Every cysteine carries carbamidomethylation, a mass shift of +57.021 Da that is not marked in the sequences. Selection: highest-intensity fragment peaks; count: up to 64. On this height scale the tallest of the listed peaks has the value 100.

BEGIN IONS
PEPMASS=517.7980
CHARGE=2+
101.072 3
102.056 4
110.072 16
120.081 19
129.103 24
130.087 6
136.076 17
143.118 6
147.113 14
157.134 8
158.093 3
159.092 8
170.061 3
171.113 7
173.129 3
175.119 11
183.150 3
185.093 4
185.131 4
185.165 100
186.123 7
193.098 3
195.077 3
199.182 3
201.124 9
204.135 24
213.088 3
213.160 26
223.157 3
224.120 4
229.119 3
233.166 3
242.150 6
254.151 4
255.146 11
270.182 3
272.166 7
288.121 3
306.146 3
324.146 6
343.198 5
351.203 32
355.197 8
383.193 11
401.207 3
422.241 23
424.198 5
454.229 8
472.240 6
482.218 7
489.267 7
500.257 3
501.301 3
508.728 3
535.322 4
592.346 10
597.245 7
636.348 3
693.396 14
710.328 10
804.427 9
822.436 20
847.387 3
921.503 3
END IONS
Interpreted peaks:
ion	m/z
y(1) +K	147.113
y(2) +G	204.135
y(3) +F	351.203
y(4) +A	422.241
y(5) +L	535.322
y(6) +G	592.346
y(7) +T	693.396
y(8) +E	822.436
y(9) +V	921.503
b(2) +LV	213.160
y(1)-18	129.103
y(1)-17	130.087
y(2)-18	186.123
y(8)-18	804.427
a(2)	185.165
int(GL-28)	143.118
int(GL)	171.113
int(VE-28)	201.124
int(VE)	229.119
int(GLA)	242.150
int(ETG)	288.121
int(TGLA)	343.198
imm E	102.056
imm F	120.081
Shortlist:
  LVETGLAFGK	99%
Modified residues: none | Error: +0.6 ppm | Matched intensity: 62% | Backbone bonds with an ion: 9 of 9 | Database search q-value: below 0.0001 | Protein: Nucleolar protein 2 (NCU02511, Q7SHV1) | Residues: 561-570 | Organism: Neurospora crassa | Residues whose order the peaks leave open: none

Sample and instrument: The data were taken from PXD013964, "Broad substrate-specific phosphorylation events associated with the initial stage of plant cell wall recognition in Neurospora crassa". The sample analysed here came from Neurospora crassa. Recorded for this sample: strain: FGSC 2489; genotype: wild type; medium: Vogel's salts, pre-grown on 2% sucrose; treatment: D-galacturonic acid + L-rhamnose; dose: 1 mM each; time: 2 minute. The protein sample was treated with trypsin for digestion. Data acquired on Q Exactive.